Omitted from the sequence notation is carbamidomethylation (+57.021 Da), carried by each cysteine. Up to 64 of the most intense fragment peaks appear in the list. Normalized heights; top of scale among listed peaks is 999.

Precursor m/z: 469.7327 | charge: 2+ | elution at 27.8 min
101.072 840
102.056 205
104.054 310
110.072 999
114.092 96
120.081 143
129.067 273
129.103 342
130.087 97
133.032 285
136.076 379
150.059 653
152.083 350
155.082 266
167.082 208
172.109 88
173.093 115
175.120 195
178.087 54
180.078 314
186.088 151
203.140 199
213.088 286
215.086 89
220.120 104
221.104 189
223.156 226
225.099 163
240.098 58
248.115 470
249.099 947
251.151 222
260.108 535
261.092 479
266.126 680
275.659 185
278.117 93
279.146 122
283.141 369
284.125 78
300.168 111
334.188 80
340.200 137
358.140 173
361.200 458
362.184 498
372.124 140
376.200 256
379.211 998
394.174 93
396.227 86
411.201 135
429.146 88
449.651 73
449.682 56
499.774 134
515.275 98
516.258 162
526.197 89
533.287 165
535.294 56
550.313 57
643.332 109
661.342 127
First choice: QHLPGQQM - 99%
Modifications: none
Precursor error: +7.3 ppm
Explained intensity: 62%
Cleavages seen: 5 of 7
Neutral mass: 937.451 Da
Specificity: one end was not made by the enzyme
Ions assigned:
mz,ion
110.072,imm. H
379.211,b3
249.099,b2-NH3
101.072,a1
266.126,b2
150.059,y1
260.108,y2-H2O
362.184,b3-NH3
261.092,y2-NH3
248.115,b2-H2O
361.200,b3-H2O
283.141,internal-PGQ
104.054,imm. M
155.082,internal-PG
223.156,internal-HL-CO
251.151,internal-HL
533.287,b5
516.258,b5-NH3
186.088,internal-GQ
411.201,internal-PGQQ
661.342,b6
643.332,b6-H2O
515.275,b5-H2O
278.117,y2
396.227,internal-LPGQ

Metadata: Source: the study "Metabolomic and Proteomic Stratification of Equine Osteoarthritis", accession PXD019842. organism=Equus caballus. Recorded for this sample: material: synovial fluid; extract: ProteoMiner depleted. Digested with trypsin. Source instrument: Q Exactive.